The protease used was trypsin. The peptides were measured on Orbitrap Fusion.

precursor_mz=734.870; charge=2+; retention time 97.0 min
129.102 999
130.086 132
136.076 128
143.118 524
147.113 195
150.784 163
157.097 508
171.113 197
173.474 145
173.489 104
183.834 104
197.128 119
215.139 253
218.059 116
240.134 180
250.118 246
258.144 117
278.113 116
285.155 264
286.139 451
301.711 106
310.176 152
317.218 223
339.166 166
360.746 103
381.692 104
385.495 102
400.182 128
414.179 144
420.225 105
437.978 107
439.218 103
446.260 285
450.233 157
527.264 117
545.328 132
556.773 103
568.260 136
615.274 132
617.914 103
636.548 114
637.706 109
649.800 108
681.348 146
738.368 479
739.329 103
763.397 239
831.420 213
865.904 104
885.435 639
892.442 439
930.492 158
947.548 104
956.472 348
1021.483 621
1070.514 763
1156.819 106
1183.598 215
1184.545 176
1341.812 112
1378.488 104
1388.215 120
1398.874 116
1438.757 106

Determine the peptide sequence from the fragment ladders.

The precursor has m/z 734.870 and charge 2+, which gives a neutral mass of 1467.725 Da.

y ladder (C-terminus first), start = water + proton (19.018):
y1 147.113: +128.095 = K
y2 310.176: +163.063 = Y
y3 439.218: +129.042 = E
y4 568.260: +129.042 = E
y5 681.348: +113.088 = L/I
y6 738.368: +57.020 = G
y7 885.435: +147.067 = F
y8 956.472: +71.037 = A
y9 1070.514: +114.042 = N
y10 1183.598: +113.084 = L/I
Interval from the last y ion to the full peptide (MH+): 285.13 = tentatively E + R, or V + W, order unknown

b-ion ladder, read starting at the N-terminus, from a single proton (1.007):
b 157.097: +156.090 = tentatively R, or G + V, order unknown
b 286.139: +129.042 = E

That gives <156.090>ELNAFGLEEYK; these steps do not settle the rest. L = Leu or Ile.

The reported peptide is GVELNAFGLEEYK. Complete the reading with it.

GV accounts for the 156.090 gap (calc. 156.090).
Total: 1467.725 Da calculated, 1467.725 Da from the precursor.

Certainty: 0.99
Annotation:
129.10 → a2
130.09 → y1-17
136.08 → immonium Y
143.12 → internal GL-28
147.11 → y1
157.10 → b2
171.11 → internal GL
258.14 → a3
286.14 → b3
310.18 → y2
439.22 → y3
568.26 → y4
681.35 → y5
738.37 → y6
885.44 → y7
956.47 → y8
1070.51 → y9
1183.60 → y10